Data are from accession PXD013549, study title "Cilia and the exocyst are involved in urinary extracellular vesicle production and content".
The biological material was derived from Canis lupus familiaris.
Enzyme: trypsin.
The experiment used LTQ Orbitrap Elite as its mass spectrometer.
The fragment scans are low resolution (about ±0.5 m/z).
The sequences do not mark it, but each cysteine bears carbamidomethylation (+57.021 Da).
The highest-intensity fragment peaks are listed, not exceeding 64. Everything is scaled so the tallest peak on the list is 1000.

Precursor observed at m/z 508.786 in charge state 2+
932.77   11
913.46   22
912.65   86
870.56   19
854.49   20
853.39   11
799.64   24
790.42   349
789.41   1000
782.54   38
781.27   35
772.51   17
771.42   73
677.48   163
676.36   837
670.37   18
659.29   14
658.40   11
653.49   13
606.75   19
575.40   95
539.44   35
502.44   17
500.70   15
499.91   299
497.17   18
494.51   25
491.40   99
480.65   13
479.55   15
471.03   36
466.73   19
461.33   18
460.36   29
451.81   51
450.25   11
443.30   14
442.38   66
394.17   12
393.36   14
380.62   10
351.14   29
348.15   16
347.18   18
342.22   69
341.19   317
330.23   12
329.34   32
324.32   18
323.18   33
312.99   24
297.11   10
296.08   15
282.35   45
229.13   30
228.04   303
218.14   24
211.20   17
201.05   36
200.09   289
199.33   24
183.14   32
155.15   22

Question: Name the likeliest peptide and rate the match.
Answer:
1) LNLDDVTVK (99%)

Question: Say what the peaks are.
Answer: 200.09 [a2+], 228.04 [b2+], 323.18 [b3-H2O+], 341.19 [b3+], 499.91 [precursor-H2O++], 676.36 [y6+], 677.48 [y6+ M+1], 789.41 [y7+], 790.42 [y7+ M+1]

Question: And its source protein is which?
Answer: Solute carrier family 23 member 2 (SLC23A2, A0A8C0P3M7), residues 226 to 234.

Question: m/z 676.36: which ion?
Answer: That's y6+ at m/z 676.36, in other words the last 6 residues (DDVTVK), charge 1+.

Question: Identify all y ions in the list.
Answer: y6 and y7.